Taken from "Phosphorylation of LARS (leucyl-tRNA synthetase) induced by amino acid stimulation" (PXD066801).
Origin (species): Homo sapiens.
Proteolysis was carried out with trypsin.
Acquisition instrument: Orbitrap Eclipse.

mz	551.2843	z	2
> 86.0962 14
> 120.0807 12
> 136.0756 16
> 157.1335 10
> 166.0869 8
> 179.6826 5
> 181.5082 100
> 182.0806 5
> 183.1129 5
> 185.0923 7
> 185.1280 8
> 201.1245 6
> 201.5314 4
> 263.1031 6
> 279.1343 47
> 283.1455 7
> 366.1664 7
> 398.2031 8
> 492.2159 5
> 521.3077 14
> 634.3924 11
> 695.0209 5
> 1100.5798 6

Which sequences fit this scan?
ALIQYFSPY
Confidence: 0.99
Also possible: none

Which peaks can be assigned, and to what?
86.0962	imm. L/I
120.0807	imm. F
136.0756	imm. Y
157.1335	a2
182.0806	y1
185.1280	b2
279.1343	y2
366.1664	y3